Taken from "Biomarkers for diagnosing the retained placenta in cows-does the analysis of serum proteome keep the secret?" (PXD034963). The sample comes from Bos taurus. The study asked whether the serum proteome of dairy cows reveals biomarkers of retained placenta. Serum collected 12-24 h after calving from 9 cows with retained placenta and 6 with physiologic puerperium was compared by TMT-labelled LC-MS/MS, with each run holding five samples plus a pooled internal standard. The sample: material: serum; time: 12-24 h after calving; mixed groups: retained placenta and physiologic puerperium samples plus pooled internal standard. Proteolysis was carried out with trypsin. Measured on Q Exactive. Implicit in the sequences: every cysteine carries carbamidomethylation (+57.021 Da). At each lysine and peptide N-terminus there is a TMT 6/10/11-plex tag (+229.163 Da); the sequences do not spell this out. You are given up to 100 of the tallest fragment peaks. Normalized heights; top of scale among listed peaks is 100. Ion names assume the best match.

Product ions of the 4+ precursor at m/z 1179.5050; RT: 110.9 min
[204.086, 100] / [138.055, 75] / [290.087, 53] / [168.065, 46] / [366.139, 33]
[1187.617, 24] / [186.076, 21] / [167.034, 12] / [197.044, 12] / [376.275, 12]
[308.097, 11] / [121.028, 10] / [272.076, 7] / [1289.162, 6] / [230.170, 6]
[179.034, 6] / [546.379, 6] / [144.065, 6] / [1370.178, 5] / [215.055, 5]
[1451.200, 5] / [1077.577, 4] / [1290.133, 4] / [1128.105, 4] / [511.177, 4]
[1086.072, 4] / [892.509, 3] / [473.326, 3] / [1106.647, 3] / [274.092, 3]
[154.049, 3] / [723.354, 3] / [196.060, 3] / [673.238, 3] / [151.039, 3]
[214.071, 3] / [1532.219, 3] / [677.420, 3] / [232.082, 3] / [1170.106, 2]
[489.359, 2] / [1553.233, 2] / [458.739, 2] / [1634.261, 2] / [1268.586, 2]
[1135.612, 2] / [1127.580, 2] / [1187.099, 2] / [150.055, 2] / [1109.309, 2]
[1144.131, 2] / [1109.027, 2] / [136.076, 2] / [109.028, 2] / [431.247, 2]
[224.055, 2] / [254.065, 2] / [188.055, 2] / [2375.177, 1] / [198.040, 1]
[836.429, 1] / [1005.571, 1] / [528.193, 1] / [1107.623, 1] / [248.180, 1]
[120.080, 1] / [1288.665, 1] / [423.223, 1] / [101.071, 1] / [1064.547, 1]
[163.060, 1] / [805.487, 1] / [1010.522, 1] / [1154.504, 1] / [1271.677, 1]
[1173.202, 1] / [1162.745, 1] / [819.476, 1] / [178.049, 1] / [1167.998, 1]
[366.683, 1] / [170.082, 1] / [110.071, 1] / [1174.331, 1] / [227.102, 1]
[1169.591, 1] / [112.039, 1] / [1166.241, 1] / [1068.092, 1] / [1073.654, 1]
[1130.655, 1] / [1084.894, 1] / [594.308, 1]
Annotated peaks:
ion	m/z
y1 +K	376.275
y2 +I	489.359
y3 +G	546.379
y4 +M	677.420
y5 +Q	805.487
y6 +S	892.509
y8 +TL	1106.647
b2 +SN	431.247
b3 +Y	594.308
b4 +E	723.354
b5 +L	836.429
oxonium HexNAc fragment	138.055
oxonium HexNAc fragment	144.065
oxonium HexNAc-2H2O	168.065
oxonium HexNAc-H2O	186.076
oxonium HexNAc	204.086
oxonium NeuGc-H2O	290.087
oxonium NeuGc	308.097
oxonium HexHexNAc	366.139
oxonium Hex2HexNAc	528.193
Y0++	1086.072
Y1++	1187.617
Y2++	1289.162
Y3++	1370.178
Y4++	1451.200
Y5++	1532.219
imm. Q	101.071
imm. Y	136.076
tag ion	230.170
Leading candidate: SNYELN(+2543.85)DTLSQMGIK
Confidence: 0.90
Calculated monoisotopic mass: 4713.9872 Da
Bond coverage: 11 of 14
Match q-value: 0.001